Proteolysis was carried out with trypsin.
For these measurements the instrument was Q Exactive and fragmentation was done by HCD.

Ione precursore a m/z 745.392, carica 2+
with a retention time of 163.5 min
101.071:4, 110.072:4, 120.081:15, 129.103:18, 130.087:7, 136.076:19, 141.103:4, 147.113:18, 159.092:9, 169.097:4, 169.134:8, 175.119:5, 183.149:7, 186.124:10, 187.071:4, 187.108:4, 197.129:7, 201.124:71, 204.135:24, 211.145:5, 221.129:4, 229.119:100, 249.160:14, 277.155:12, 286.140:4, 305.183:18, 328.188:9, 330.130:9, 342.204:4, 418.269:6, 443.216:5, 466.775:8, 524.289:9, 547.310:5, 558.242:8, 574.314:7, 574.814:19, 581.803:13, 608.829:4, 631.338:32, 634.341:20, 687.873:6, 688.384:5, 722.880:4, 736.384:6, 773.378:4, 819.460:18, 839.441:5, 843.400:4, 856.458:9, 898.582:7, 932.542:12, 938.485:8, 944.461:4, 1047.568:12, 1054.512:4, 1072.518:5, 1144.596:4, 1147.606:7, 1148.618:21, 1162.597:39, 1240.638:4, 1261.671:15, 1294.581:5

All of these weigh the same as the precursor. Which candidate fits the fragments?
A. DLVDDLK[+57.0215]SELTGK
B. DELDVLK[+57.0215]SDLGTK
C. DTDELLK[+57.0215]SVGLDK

The answer is A, DLVDDLK[+57.0215]SELTGK. The b and y ions that match come to 21 for A, 5 for B and 2 for C.

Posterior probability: 90%
Fragment ions:
- y1, 147.11
- y2, 204.14
- y3, 305.18
- y4, 418.27
- y5, 547.31
- y6, 634.34
- y7, 819.46
- y8, 932.54
- y8²⁺, 466.78
- y9, 1047.57
- y9²⁺, 524.29
- y10, 1162.60
- y10²⁺, 581.80
- y11, 1261.67
- y11²⁺, 631.34
- y12²⁺, 687.87
- b2, 229.12
- b3, 328.19
- b4, 443.22
- b5, 558.24
- b9, 1072.52
- y1-H2O, 129.10
- y1-NH3, 130.09
- y2-H2O, 186.12
- y2-NH3, 187.11
- y10-H2O, 1144.60
- b9-H2O, 1054.51
- a2, 201.12
- prec-H2O²⁺, 736.38
- int. VDD, 330.13